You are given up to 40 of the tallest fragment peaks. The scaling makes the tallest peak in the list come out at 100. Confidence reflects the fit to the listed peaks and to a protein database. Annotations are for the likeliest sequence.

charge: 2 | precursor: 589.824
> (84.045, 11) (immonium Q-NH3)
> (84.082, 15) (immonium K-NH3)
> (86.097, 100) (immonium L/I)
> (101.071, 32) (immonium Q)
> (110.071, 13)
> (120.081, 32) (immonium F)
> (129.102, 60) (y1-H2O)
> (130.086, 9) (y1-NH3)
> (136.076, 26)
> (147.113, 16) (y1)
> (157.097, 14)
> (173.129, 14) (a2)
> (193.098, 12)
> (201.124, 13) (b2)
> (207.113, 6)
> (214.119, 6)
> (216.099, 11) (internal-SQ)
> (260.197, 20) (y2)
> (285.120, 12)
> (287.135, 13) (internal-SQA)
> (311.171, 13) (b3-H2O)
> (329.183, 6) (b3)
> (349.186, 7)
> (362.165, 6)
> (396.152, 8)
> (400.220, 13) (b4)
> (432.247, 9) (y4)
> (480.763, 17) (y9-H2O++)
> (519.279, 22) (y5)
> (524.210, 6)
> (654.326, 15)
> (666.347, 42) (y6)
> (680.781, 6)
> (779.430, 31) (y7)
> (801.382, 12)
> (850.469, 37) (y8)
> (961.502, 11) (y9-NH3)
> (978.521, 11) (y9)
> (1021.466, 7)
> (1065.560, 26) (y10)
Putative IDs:
#1 ISQALFSGDLK (confidence 0.99)
Molecular formula: C53H87N13O17
Monoisotopic mass: 1177.6343 Da
Intensity explained: 79%
Cleavages seen: 9 of 10
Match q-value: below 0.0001
Source protein: Tyrosine--tRNA ligase (tyrS, Q99TD5)

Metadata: The specimen is from Staphylococcus aureus. The digest was prepared with trypsin.